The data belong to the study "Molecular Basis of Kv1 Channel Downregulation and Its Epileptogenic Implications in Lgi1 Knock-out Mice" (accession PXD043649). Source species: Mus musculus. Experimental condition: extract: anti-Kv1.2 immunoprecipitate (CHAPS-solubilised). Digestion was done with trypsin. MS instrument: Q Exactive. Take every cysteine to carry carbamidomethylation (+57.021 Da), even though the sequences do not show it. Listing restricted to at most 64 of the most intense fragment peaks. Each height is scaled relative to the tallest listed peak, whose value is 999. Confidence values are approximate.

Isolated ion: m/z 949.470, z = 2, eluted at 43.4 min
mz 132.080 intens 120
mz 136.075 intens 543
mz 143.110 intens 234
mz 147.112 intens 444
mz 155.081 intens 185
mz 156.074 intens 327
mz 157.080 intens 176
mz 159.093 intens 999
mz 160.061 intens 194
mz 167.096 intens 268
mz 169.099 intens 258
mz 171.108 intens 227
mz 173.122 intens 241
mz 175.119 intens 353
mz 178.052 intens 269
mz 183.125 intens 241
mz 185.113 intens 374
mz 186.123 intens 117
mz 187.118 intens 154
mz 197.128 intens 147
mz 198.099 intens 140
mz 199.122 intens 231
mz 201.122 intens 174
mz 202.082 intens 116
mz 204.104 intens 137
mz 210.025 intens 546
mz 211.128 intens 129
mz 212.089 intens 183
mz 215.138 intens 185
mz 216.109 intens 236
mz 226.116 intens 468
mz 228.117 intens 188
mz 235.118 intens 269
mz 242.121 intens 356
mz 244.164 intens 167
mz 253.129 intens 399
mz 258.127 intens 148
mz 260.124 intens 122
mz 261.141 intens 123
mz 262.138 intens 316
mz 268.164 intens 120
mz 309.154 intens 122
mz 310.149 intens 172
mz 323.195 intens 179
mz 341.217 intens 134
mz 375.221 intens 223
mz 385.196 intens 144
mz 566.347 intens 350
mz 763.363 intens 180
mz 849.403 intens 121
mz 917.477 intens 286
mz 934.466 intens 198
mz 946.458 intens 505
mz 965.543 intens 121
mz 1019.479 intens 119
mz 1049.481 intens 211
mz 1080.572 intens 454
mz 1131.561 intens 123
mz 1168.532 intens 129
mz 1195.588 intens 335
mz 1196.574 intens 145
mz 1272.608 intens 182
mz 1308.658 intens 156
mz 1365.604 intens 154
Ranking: {"VTM(ox)QNLN(deam)DRLASYLDK": 0.99}
Mods: oxidation on M3 and deamidation on N7; Calculated monoisotopic mass: 1896.9251 Da; Backbone bonds with an ion: 8 of 15; Order not fixed by the main ion series: V1-T2, M3-N5, R9-Y13
Fragment assignments:
mz 132.080 intens 120 = unknown
mz 136.075 intens 543 = imm. Y
mz 143.110 intens 234 = unknown
mz 147.112 intens 444 = y1+
mz 155.081 intens 185 = unknown
mz 156.074 intens 327 = unknown
mz 157.080 intens 176 = unknown
mz 159.093 intens 999 = unknown
mz 160.061 intens 194 = unknown
mz 167.096 intens 268 = unknown
mz 169.099 intens 258 = unknown
mz 171.108 intens 227 = unknown
mz 173.122 intens 241 = unknown
mz 175.119 intens 353 = unknown
mz 178.052 intens 269 = unknown
mz 183.125 intens 241 = unknown
mz 185.113 intens 374 = unknown
mz 186.123 intens 117 = unknown
mz 187.118 intens 154 = unknown
mz 197.128 intens 147 = unknown
mz 198.099 intens 140 = unknown
mz 199.122 intens 231 = unknown
mz 201.122 intens 174 = b2+
mz 202.082 intens 116 = unknown
mz 204.104 intens 137 = unknown
mz 210.025 intens 546 = unknown
mz 211.128 intens 129 = unknown
mz 212.089 intens 183 = unknown
mz 215.138 intens 185 = unknown
mz 216.109 intens 236 = unknown
mz 226.116 intens 468 = unknown
mz 228.117 intens 188 = unknown
mz 235.118 intens 269 = unknown
mz 242.121 intens 356 = unknown
mz 244.164 intens 167 = unknown
mz 253.129 intens 399 = unknown
mz 258.127 intens 148 = unknown
mz 260.124 intens 122 = unknown
mz 261.141 intens 123 = unknown
mz 262.138 intens 316 = y2+
mz 268.164 intens 120 = unknown
mz 309.154 intens 122 = unknown
mz 310.149 intens 172 = unknown
mz 323.195 intens 179 = unknown
mz 341.217 intens 134 = unknown
mz 375.221 intens 223 = y3+
mz 385.196 intens 144 = unknown
mz 566.347 intens 350 = unknown
mz 763.363 intens 180 = unknown
mz 849.403 intens 121 = y14++
mz 917.477 intens 286 = unknown
mz 934.466 intens 198 = unknown
mz 946.458 intens 505 = unknown
mz 965.543 intens 121 = y8+
mz 1019.479 intens 119 = unknown
mz 1049.481 intens 211 = unknown
mz 1080.572 intens 454 = y9+
mz 1131.561 intens 123 = unknown
mz 1168.532 intens 129 = unknown
mz 1195.588 intens 335 = y10+
mz 1196.574 intens 145 = unknown
mz 1272.608 intens 182 = unknown
mz 1308.658 intens 156 = y11+
mz 1365.604 intens 154 = unknown